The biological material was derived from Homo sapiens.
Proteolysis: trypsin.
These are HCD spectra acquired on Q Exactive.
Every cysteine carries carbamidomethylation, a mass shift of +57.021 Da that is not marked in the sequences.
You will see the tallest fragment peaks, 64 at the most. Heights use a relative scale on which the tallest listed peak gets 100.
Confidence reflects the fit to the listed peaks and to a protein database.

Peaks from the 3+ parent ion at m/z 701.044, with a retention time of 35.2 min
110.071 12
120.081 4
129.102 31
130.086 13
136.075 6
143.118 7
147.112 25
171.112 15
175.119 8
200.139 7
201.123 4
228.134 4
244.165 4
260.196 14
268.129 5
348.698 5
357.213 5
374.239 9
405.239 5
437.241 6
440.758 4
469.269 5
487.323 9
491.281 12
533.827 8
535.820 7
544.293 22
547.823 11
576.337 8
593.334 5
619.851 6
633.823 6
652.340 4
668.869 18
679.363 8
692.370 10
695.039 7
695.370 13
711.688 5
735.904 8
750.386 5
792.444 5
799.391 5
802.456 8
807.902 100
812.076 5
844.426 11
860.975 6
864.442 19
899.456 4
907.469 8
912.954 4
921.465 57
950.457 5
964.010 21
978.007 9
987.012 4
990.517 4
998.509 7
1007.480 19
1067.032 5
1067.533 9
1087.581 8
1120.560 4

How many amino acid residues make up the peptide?
Residues: 19.

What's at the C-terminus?
It is lysine (K).

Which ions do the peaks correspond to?
129.102 → y1-H2O
130.086 → y1-NH3
143.118 → internal IG-CO
147.112 → y1
171.112 → internal IG
200.139 → internal LN-CO
201.123 → internal SI
228.134 → internal LN
244.165 → y4 2+
260.196 → y2
348.698 → b6 2+
357.213 → y3-NH3
374.239 → y3
405.239 → b7 2+
440.758 → b8 2+
487.323 → y4
491.281 → b9 2+
547.823 → b10 2+
576.337 → b11 2+
619.851 → b12 2+
679.363 → b6-NH3
695.039 → precursor-H2O 3+
695.370 → precursor-NH3 3+
750.386 → b14 2+
792.444 → b7-NH3
799.391 → b15-NH3 2+
807.902 → b15 2+
864.442 → b16 2+
912.954 → b17-NH3 2+
921.465 → b17 2+
950.457 → y8
964.010 → y18-H2O 2+
978.007 → b18 2+
1007.480 → y9
1120.560 → y10

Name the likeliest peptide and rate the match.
{"RRQAPSIATIGSTCDLNLK": "secure, 99%"}

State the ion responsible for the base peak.
mz=807.902; ion=b15 2+; description=the first 15 residues (RRQAPSIATIGSTCD), charge 2+